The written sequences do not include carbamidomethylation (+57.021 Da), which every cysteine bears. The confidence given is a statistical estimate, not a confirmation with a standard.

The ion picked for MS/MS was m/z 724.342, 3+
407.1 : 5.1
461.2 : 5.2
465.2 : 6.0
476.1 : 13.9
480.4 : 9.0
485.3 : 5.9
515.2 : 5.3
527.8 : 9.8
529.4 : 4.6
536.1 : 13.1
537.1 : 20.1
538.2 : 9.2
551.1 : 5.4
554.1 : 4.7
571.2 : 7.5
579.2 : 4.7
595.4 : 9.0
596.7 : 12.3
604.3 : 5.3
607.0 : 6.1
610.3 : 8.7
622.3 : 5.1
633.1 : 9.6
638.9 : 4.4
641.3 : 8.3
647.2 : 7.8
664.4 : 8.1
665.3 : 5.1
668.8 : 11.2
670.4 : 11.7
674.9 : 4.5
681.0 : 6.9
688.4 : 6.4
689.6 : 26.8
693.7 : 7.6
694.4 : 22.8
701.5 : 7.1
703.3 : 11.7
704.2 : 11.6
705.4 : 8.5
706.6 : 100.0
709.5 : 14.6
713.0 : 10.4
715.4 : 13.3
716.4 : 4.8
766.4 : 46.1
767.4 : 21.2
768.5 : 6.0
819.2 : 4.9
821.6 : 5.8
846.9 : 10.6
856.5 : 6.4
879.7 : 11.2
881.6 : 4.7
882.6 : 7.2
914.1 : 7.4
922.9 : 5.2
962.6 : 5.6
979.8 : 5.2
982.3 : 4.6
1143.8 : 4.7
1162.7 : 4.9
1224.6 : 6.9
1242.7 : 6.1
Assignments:
| m/z | ion |
|---|---|
| 480.4 | y4 |
| 529.4 | b4 |
| 595.4 | y5 |
| 596.7 | b9++ |
| 641.3 | y16+++ |
| 647.2 | b10++ |
| 670.4 | y17+++ |
| 703.3 | b11++ |
| 709.5 | y6 |
| 766.4 | y7 |
| 767.4 | y7 13C |
| 846.9 | b14++ |
| 879.7 | y8 |
| 1143.8 | y10 |
Likeliest peptide: YSDYQKKDYTLGNDAFSR
Certainty: 99%
Competing matches: n/a
Modified residues: none | Elemental formula: C96H139N25O33 | Intensity explained: 27% | Backbone bonds with an ion: 10 of 17 | Observed mass: 2170.004 Da | Order taken from the database: D3-Y4, Q5-D8, A15-R18

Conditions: Proteolytic enzyme: trypsin. Instrument for these spectra: LTQ Orbitrap Elite. Expect fragment mass errors of up to 0.5 m/z.